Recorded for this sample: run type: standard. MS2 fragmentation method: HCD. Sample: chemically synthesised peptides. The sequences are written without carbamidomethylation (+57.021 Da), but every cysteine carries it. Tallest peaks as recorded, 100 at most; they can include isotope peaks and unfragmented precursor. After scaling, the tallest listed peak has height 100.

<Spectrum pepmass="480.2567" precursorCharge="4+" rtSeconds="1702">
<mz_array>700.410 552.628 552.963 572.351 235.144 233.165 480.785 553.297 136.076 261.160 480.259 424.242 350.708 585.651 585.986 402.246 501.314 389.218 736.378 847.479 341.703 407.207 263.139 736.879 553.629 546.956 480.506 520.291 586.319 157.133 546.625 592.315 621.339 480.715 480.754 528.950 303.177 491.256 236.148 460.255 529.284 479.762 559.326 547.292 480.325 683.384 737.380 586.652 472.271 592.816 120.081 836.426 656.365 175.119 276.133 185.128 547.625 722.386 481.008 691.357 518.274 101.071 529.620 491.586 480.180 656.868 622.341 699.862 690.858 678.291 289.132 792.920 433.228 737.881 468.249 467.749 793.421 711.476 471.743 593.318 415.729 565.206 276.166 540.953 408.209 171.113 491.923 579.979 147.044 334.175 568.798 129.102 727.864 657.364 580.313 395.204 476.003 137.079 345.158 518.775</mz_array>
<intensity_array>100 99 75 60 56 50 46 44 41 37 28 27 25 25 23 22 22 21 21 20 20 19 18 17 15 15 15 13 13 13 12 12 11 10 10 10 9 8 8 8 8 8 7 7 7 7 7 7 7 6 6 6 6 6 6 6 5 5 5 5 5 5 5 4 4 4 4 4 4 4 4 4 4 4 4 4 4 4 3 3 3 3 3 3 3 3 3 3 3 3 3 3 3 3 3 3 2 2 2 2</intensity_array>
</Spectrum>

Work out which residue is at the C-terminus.
The residue is arginine (R).

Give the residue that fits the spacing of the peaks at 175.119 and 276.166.
The match is threonine (T): gap 101.047, residue mass 101.048.

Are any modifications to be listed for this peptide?
Modifications to report: none.

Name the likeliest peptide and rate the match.
YVAICKPLHNTTIMTR
Probability correct: 99%
Other contenders: -

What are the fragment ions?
{"136.076": "imm. Y", "137.079": "imm. Y 13C", "175.119": "y1", "235.144": "a2", "236.148": "a2 13C", "263.139": "b2", "276.166": "y2", "334.175": "b3", "345.158": "internal-AIC", "407.207": "y3", "408.209": "y3 13C", "433.228": "b11^3+", "476.003": "p-17^4+", "480.259": "p^4+", "480.506": "p^4+ 13C", "480.754": "p^4+ 13C2", "481.008": "p^4+ 13C3", "491.256": "y12^3+", "491.586": "y12^3+ 13C", "491.923": "y12^3+ 13C2", "520.291": "y4", "528.950": "y13^3+", "529.284": "y13^3+ 13C", "529.620": "y13^3+ 13C2", "552.628": "y14^3+", "552.963": "y14^3+ 13C", "553.297": "y14^3+ 13C2", "553.629": "y14^3+ 13C3", "585.651": "y15^3+", "585.986": "y15^3+ 13C", "586.319": "y15^3+ 13C2", "586.652": "y15^3+ 13C3", "592.315": "y10^2+", "592.816": "y10^2+ 13C", "593.318": "y10^2+ 13C2", "621.339": "y5", "622.341": "y5 13C", "656.365": "y11^2+", "656.868": "y11^2+ 13C", "657.364": "y11^2+ 13C2", "690.858": "b12-18^2+", "691.357": "b12-18^2+ 13C", "699.862": "b12^2+", "722.386": "y6", "727.864": "y12-17^2+", "736.378": "y12^2+", "736.879": "y12^2+ 13C", "737.380": "y12^2+ 13C2", "737.881": "y12^2+ 13C3", "792.920": "y13^2+", "793.421": "y13^2+ 13C", "836.426": "y7"}

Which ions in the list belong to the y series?
y1, y2, y3, y4, y5, y6, y7, y10, y11, y12, y13, y14 and y15.